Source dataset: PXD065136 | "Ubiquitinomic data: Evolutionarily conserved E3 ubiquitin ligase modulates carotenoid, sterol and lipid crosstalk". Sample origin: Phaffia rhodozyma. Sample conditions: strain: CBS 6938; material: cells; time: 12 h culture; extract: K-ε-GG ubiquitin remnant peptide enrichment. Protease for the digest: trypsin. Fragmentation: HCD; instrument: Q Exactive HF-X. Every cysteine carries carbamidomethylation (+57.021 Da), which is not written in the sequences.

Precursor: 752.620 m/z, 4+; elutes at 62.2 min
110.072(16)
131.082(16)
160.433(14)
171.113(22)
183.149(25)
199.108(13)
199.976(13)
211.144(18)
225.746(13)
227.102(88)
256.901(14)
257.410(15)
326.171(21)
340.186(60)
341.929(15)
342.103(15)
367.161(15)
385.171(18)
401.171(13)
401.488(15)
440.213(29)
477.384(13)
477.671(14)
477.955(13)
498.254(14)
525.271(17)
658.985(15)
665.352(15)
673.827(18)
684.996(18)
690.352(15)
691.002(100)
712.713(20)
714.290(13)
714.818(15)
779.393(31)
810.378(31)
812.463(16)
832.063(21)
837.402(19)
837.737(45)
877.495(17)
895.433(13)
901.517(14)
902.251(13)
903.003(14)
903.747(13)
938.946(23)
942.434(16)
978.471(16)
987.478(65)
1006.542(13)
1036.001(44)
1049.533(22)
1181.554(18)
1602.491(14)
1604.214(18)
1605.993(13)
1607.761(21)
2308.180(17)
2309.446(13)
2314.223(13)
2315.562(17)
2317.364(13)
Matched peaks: 690.352 is y5, 942.434 is y7 +HD, 673.827 is y11++, 810.378 is y14++ +DGT, 895.433 is y16++ +GL, 938.946 is y17++ +S, 987.478 is y18++ +P, 1036.001 is y19++ +P, 691.002 is y19+++, 837.402 is y23+++, 385.171 is b4, 498.254 is b5 +I, 978.471 is y18-H2O++, 367.161 is b4-H2O, 131.082 is a2, 326.171 is PLD internal, 340.186 is PEI internal, 440.213 is PLDN internal, 665.352 is PEIPLD internal, 110.072 is Imm-H, 837.737 is y23+++ isotope
First choice: SAPEIPLDNPPSGLDGTGPIHHDEK(+114.04)GSR, probability 0.90
PTMs: a diglycine remnant of ubiquitin on K25
Chemical formula: C127H199N39O46
Monoisotopic mass: 3006.4431 Da
Matched intensity: 44%
Bond coverage: 10 of 27
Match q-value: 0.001
Protein's organism: Phaffia rhodozyma
Observed mass: 3006.451 Da